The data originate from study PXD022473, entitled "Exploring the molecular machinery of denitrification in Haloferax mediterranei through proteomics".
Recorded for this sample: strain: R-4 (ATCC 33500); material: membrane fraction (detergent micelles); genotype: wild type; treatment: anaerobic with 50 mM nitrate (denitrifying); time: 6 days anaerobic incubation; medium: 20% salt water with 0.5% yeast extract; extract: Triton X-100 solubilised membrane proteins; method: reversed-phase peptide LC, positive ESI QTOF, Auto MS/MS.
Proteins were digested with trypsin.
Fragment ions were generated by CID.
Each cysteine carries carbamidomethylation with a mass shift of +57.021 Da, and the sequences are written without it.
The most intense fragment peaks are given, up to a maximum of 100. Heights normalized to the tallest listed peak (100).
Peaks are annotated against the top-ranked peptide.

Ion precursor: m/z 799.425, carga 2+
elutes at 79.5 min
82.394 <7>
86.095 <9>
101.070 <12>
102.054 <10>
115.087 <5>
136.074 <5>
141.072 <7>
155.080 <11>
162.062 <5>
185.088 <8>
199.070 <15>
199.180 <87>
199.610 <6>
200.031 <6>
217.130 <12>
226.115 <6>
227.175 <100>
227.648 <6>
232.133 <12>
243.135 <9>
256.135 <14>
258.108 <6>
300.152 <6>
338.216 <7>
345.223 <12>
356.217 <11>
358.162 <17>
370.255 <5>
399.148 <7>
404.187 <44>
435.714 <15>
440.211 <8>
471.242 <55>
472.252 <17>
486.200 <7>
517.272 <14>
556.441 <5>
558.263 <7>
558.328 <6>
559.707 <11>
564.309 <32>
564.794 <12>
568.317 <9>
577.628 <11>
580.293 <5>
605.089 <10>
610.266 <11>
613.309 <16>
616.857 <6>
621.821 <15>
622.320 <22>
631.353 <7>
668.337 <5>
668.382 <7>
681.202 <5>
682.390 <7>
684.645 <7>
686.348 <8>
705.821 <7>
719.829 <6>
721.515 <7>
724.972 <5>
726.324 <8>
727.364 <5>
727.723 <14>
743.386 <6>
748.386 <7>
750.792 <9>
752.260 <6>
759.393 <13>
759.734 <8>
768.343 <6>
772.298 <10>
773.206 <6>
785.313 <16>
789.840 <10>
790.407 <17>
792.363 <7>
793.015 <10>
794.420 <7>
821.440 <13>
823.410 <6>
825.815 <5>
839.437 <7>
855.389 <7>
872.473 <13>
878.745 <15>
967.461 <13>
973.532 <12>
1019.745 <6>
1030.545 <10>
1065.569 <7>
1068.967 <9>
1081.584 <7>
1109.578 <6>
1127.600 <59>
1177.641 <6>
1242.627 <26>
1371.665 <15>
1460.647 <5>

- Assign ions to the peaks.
  86.095  imm. L/I
102.054  imm. E
155.080  PG internal
199.180  a2
227.175  b2
243.135  LE internal
356.217  b3
358.162  LED internal
399.148  EDPG internal
404.187  y4
471.242  b4
517.272  y5
564.309  y11(2+)
613.309  y12-NH3(2+)
621.821  y12(2+)
622.320  y12(2+) M+1
686.348  y13(2+)
759.393  y7
790.407  prec-H2O(2+)
821.440  b8-H2O
839.437  b8
872.473  y8
973.532  y9
1030.545  y10
1081.584  b10
1109.578  y11-H2O
1127.600  y11
1242.627  y12
1371.665  y13

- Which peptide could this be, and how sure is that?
  LLEDPGTLEILGDGR, 99%

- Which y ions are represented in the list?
  y4, y5, y7, y8, y9, y10, y11, y12 and y13.

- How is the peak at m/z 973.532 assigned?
  m/z 973.532 represents y9, namely the last 9 residues (TLEILGDGR), charge 1+.